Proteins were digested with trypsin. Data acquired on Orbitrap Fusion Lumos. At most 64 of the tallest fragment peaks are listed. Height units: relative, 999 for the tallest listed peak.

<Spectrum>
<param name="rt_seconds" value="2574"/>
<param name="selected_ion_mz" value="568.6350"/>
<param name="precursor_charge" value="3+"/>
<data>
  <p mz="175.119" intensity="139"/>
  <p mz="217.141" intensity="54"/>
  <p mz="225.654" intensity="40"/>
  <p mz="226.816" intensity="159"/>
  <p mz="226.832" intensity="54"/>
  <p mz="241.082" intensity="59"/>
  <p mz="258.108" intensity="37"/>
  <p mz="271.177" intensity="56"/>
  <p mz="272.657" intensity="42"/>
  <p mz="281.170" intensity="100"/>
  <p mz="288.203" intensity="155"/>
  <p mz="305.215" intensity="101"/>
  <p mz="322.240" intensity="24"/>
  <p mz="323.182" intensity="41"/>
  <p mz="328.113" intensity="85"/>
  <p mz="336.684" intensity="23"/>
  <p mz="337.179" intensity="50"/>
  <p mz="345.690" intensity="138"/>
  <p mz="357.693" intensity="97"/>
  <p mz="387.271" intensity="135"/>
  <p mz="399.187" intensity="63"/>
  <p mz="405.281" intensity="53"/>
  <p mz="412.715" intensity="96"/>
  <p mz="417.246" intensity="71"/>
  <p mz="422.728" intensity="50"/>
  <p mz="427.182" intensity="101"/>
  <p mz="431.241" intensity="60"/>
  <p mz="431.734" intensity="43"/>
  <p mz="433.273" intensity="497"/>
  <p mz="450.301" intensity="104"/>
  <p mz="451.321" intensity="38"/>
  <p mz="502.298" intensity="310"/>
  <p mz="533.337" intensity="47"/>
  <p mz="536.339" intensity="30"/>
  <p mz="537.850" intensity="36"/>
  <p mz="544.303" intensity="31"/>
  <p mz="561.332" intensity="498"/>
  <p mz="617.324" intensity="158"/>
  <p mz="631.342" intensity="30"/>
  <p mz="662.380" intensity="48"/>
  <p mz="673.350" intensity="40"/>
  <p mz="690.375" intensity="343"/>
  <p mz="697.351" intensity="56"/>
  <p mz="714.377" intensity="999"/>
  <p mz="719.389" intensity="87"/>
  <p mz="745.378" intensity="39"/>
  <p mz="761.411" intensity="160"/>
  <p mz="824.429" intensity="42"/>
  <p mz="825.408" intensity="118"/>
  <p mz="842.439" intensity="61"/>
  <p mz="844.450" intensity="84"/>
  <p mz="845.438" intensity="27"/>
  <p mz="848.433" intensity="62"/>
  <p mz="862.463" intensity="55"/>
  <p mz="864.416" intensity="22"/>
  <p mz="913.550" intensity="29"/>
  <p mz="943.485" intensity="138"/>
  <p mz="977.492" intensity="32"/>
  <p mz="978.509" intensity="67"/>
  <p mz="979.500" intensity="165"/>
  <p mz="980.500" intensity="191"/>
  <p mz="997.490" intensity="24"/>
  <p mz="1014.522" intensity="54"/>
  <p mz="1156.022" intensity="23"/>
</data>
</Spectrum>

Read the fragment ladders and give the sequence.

With a charge of 3+, the precursor at m/z 568.6350 amounts to 1702.883 Da as a neutral molecule.

y ions read from the C-terminal end; the starting point is water plus a proton (19.018):
y1 175.119: +156.101 = R
y2 288.203: +113.084 = L/I
y3 387.271: +99.068 = V
y4 502.298: +115.027 = D
y5 617.324: +115.026 = D
y6 714.377: +97.053 = P
y7 842.439: +128.062 = Q
y8 943.485: +101.046 = T
y9 1014.522: +71.037 = A
What is left from the last y ion to MH+: 689.37 = a gap that this step does not resolve

The b-ion series, read from the N-terminus, with a start of 1.007 (one proton):
b1 433.273: +432.266 = Q with the terminal +304.21
b2 561.332: +128.059 = Q
b3 690.375: +129.043 = E
b4 761.411: +71.036 = A
b5 862.463: +101.052 = T

Spectrum assigned to [+304.2071]-QQEATQPDDVIR (calc. 1702.881 Da). The steps do not tell L from I, so the letters chosen there are not shown by the ladders.

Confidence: 99%
Fragment matches: 714.377: y6, 561.332: b2, 433.273: b1, 690.375: b3, 502.298: y4, 761.411: b4, 617.324: y5, 288.203: y2, 175.119: y1, 943.485: y8, 387.271: y3, 825.408: y7-NH3, 427.182: internal PDDV, 305.215: intact tag, 357.693: y6++, 412.715: y7-H2O++, 328.113: internal PDD, 844.450: b5-H2O, 842.439: y7, 697.351: y6-NH3, 271.177: y2-NH3, 862.463: b5, 1014.522: y9, 405.281: a1, 662.380: a3, 533.337: a2, 824.429: y7-H2O, 673.350: b3-NH3, 258.108: internal QE, 544.303: b2-NH3, 845.438: b5-NH3, 997.490: y9-NH3
Looks chimeric with: [+304.2071]-AEVDEIR (2+, m/z 568.32): 417.246: y3, 631.342: y5, 719.389: b4, 848.433: b5